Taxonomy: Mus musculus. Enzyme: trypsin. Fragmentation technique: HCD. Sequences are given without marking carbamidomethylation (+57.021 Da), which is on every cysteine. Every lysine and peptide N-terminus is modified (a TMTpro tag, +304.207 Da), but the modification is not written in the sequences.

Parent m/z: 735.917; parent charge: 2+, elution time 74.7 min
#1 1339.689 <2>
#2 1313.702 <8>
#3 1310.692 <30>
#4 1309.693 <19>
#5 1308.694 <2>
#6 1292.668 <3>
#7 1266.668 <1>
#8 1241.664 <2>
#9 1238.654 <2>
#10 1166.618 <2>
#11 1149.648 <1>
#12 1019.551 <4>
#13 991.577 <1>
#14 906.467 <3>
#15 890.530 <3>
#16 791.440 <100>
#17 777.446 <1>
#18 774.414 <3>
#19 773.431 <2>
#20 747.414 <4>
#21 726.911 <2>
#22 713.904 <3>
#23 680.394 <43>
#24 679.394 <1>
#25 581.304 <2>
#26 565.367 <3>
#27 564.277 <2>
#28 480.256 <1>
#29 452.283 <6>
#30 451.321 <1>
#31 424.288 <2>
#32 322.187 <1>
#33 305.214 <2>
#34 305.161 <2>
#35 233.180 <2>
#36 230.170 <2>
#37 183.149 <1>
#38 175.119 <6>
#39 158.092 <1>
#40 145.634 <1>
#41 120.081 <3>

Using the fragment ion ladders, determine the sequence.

The precursor has m/z 735.917 and charge 2+, which gives a neutral mass of 1469.819 Da.

y series read C-terminus first; origin at water plus a proton (19.018):
y1 175.119: +156.101 = R
y2 322.187: +147.068 = F
y4 480.256: +158.069 = a gap (could be A + S, or G + T, in either order)
y5 581.304: +101.048 = T
y7 791.440: +210.136 = a gap (could be L/I + P, in either order)
y8 906.467: +115.027 = D
y9 1019.551: +113.084 = L/I
Remaining mass between the last y ion and MH+: 451.28 = F with the terminal +304.21

b ions read from the N-terminal end; the starting point is a proton (1.007):
b1 452.283: +451.276 = F with the terminal +304.21
b2 565.367: +113.084 = L/I
b3 680.394: +115.027 = D
b4 777.446: +97.052 = P
b5 890.530: +113.084 = L/I
b6 991.577: +101.047 = T
b8 1149.648: +158.071 = a gap (could be A + S, or G + T, in either order)
Taking water and the last b ion from MH+ leaves 303.17 = a gap (could be F + R, in either order)

What the steps support is FLDPLT<gap 158.071>FR; they leave the rest open. Mass does not tell L from I, so L stands for either.

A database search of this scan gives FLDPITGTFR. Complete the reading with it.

GT weighs 158.069, for the gap of 158.071.
Total: 1469.820 Da calculated, 1469.819 Da from the precursor.

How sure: 99%
Fragment assignments: 791.440 (y7), 680.394 (b3), 452.283 (b1), 175.119 (y1), 1019.551 (y9), 906.467 (y8), 774.414 (y7-NH3), 120.081 (immonium F), 565.367 (b2), 890.530 (b5), 773.431 (y7-H2O), 726.911 (p-H2O^2), 305.161 (y2-NH3), 305.214 (cleaved tag), 424.288 (a1), 564.277 (y5-NH3), 581.304 (y5), 158.092 (y1-NH3), 480.256 (y4), 777.446 (b4), 1149.648 (b8), 991.577 (b6), 322.187 (y2)